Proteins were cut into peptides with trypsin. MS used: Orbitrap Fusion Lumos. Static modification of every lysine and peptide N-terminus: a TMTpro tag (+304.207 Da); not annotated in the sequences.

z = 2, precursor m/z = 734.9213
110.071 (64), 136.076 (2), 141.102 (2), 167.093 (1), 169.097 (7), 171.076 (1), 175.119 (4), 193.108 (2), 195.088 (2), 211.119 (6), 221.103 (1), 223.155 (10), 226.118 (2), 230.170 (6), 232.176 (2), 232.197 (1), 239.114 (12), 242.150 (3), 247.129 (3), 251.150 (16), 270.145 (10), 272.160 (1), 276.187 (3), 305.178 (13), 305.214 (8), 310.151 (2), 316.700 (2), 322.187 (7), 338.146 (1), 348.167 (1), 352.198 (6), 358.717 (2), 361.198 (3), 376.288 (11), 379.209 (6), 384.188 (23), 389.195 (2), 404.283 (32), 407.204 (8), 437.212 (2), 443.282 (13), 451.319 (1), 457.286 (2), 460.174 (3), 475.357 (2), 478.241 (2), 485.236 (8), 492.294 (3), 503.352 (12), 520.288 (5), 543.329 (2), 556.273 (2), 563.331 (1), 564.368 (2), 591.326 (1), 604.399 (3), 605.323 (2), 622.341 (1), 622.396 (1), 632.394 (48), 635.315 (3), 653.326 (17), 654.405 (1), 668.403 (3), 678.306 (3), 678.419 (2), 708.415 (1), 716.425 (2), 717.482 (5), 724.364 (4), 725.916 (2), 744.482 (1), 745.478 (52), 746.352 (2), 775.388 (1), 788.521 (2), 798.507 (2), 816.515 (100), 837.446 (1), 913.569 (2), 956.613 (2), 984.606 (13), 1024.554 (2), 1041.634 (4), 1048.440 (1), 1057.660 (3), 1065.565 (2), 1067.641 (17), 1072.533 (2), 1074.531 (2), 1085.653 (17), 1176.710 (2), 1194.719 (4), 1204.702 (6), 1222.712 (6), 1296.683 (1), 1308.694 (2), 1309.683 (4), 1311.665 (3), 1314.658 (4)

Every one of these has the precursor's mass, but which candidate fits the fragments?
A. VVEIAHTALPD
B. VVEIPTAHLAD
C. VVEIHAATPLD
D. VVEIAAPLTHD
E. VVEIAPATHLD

VVEIAPATHLD, choice E.

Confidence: 99%
Fragment annotation: 247.129 = y2 +LD, 384.188 = y3 +H, 485.236 = y4 +T, 556.273 = y5 +A, 653.326 = y6 +P, 724.364 = y7 +A, 837.446 = y8 +I, 1065.565 = y10 +VE, 404.283 = b1 +V, 503.352 = b2 +V, 632.394 = b3 +E, 745.478 = b4 +I, 816.515 = b5 +A, 913.569 = b6 +P, 984.606 = b7 +A, 1085.653 = b8 +T, 1222.712 = b9 +H, 668.403 = b10++ +L, 635.315 = y6-H2O, 798.507 = b5-H2O, 1067.641 = b8-H2O, 1204.702 = b9-H2O, 376.288 = a1, 475.357 = a2, 604.399 = a3, 717.482 = a4, 788.521 = a5, 956.613 = a7, 1057.660 = a8, 1194.719 = a9, 725.916 = p-H2O++, 141.102 = internal-AP-CO, 169.097 = internal-AP, 211.119 = internal-TH-CO, 221.103 = internal-TH-H2O, 223.155 = internal-HL-CO, 239.114 = internal-TH, 251.150 = internal-HL, 270.145 = internal-PAT, 310.151 = internal-ATH, 352.198 = internal-THL, 407.204 = internal-PATH, 520.288 = internal-PATHL, 110.071 = imm. H, 305.214 = tag ion